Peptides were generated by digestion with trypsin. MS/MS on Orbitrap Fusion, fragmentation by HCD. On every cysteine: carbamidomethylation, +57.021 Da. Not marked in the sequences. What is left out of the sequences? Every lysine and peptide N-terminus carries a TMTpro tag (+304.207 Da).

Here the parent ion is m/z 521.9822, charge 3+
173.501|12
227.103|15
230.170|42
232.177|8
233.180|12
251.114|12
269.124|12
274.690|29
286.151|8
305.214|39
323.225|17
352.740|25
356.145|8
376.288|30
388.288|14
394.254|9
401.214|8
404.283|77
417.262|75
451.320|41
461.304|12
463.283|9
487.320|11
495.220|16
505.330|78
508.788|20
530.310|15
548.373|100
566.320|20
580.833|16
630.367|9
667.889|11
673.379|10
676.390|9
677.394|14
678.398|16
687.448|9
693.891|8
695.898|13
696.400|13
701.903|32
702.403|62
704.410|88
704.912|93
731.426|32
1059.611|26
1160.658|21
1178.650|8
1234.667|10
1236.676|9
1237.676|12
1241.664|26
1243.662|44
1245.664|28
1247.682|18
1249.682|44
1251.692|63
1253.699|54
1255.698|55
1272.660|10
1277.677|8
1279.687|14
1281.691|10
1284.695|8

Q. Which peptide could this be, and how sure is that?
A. VTPEERPK
Estimated confidence: very high, 99%

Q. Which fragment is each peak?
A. 274.69 y2++ | 305.21 whole tag | 352.74 y3++ | 356.15 internal PEE | 376.29 a1+ | 404.28 b1+ | 417.26 y4++ | 451.32 y1+ | 487.32 b2-H2O+ | 505.33 b2+ | 508.79 b6++ | 530.31 y6++ | 548.37 y2+ | 580.83 y7++ | 687.45 y3-NH3+ | 731.43 b4+ | 1059.61 y6+ | 1160.66 y7+